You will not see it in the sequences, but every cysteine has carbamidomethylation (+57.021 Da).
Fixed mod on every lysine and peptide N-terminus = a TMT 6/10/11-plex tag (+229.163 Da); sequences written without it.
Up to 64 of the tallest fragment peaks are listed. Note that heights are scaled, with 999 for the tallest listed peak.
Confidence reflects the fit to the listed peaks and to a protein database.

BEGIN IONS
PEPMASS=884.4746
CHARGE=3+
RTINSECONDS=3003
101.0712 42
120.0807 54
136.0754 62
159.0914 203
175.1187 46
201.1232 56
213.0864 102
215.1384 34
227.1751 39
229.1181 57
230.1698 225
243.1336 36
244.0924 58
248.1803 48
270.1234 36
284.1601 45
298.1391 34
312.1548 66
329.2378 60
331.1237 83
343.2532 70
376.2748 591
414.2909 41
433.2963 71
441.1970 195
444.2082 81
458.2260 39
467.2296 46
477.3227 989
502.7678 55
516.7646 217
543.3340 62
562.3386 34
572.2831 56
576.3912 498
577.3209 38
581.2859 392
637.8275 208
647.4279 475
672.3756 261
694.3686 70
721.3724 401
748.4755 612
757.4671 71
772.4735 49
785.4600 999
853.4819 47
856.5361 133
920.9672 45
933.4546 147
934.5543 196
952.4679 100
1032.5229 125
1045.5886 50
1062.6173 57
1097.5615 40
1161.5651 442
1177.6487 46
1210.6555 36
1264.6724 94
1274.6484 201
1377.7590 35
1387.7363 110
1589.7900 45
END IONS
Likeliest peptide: VTM(ox)GSPDVEILSDQWTAVTK [very high]
Theoretical neutral mass: 2650.3930 Da
Mass error: +3.4 ppm
Cleavages seen: 16 of 19
From protein: Methionine aminopeptidase (map, A0A6P1ZDX2)
Residues: 211-230
Organism: Oceanidesulfovibrio marinus
Assignments: 376.2748 y1, 477.3227 y2, 576.3912 y3, 647.4279 y4, 748.4755 y5, 934.5543 y6, 1062.6173 y7, 1177.6487 y8, 1264.6724 y9, 1377.7590 y10, 329.2378 b1, 577.3209 b3, 721.3724 b5, 933.4546 b7, 1032.5229 b8, 1161.5651 b9, 1274.6484 b10, 1387.7363 b11, 1589.7900 b13, 1045.5886 y7-NH3, 1097.5615 b9-CH4SO, 1210.6555 b10-CH4SO, 201.1232 internal LS, 213.0864 internal PD, 215.1384 internal EI-CO, 227.1751 internal IL, 229.1181 internal VE, 243.1336 internal EI, 244.0924 internal DQ, 312.1548 internal PDV, 331.1237 internal SDQ, 441.1970 internal PDVE, 444.2082 internal LSDQ, 101.0712 immonium Q, 159.0914 immonium W, 230.1698 whole tag

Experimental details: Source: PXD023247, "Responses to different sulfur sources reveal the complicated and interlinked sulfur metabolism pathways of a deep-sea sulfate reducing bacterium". Organism of origin: Oceanidesulfovibrio marinus. Sample conditions: run type: fraction series; strain: CS1; material: cells. The proteins were cleaved with trypsin. Recorded with HCD fragmentation (instrument: Q Exactive Plus).